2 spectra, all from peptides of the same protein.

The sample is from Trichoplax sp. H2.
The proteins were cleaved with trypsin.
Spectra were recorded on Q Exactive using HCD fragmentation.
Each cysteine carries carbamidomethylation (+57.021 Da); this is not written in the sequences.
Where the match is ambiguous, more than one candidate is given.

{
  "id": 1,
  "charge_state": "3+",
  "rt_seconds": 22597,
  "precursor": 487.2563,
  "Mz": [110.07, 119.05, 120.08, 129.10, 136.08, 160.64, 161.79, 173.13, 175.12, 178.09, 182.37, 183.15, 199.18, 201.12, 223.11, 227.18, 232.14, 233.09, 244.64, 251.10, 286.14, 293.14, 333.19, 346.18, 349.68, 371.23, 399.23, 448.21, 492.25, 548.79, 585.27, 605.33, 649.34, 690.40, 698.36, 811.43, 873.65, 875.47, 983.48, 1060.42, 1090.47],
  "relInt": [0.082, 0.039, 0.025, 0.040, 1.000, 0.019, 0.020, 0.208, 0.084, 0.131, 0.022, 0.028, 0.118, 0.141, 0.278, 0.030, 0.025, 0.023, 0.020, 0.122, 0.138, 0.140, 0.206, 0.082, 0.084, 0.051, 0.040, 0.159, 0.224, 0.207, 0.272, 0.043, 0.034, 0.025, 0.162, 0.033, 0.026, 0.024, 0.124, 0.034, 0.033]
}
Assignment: YSLLGDILHDTGR
Assignment confidence: confident, 99%
Explained peaks:
- immonium H, 110.07
- immonium Y, 136.08
- internal SL-CO, 173.13
- y1, 175.12
- internal LL-CO, 199.18
- internal SL, 201.12
- a2, 223.11
- internal LL, 227.18
- y2, 232.14
- b2-H2O, 233.09
- b2, 251.10
- internal LGD, 286.14
- y5 2+, 293.14
- y3, 333.19
- b3-H2O, 346.18
- y6 2+, 349.68
- internal SLLG, 371.23
- internal LLGD, 399.23
- y4, 448.21
- y9 2+, 492.25
- y10 2+, 548.79
- y5, 585.27
- y11 2+, 605.33
- y6, 698.36

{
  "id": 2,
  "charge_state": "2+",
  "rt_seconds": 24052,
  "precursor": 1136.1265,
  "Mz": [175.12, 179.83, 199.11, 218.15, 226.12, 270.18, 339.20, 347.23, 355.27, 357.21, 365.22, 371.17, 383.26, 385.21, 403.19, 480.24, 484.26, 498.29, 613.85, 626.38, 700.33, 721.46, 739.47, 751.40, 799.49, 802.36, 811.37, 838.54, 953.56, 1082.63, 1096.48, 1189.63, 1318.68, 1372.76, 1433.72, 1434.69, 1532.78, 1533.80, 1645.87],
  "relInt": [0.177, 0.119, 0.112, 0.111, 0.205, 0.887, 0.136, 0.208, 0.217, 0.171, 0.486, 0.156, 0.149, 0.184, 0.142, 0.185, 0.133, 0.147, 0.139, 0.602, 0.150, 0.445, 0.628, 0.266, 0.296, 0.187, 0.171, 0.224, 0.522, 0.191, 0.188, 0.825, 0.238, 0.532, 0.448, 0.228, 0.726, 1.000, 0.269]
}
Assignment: IGVIDKIVDEPLLDSAIDFAK
Assignment confidence: confident, 99%
Explained peaks:
- y2, 218.15
- b3, 270.18
- a4, 355.27
- internal IDK, 357.21
- y3, 365.22
- b4, 383.26
- internal GVID, 385.21
- y4, 480.24
- b5, 498.29
- b6, 626.38
- b7-H2O, 721.46
- b7, 739.47
- y7, 751.40
- b8, 838.54
- b9, 953.56
- y11, 1189.63
- y12, 1318.68
- y13, 1433.72
- y14, 1532.78
- y14 isotope, 1533.80
- y15, 1645.87

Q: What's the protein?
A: Peroxisomal bifunctional enzyme (TRIADDRAFT_63801, B3RQJ3, Trichoplax adhaerens).

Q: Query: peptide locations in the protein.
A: IGVIDKIVDEPLLDSAIDFAK (160-180), YSLLGDILHDTGR (528-540).

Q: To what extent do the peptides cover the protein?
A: The protein has 689 residues and they cover 34 of them (5%).